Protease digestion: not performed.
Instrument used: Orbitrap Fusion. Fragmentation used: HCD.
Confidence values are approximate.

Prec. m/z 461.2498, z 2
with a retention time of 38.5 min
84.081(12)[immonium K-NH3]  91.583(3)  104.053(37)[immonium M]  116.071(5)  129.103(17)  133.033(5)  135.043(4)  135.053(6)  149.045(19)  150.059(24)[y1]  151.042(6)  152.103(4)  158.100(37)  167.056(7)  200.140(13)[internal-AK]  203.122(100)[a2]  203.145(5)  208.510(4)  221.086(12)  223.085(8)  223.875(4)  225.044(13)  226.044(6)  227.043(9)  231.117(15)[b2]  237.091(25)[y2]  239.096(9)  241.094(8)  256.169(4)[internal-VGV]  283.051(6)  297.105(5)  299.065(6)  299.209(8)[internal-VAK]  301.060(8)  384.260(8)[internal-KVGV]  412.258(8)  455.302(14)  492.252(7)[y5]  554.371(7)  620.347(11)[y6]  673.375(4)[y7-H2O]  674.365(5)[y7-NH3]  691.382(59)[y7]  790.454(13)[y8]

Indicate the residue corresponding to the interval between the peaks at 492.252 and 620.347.
gap=128.095; residue=lysine (K); residue mass=128.095

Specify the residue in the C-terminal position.
Methionine [M].

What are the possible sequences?
MVAKVGVSM
Estimated confidence: secure

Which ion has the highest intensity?
The m/z 203.122 peak is a2, meaning the first 2 residues (MV), charge 1+, minus CO.

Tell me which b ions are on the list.
b2.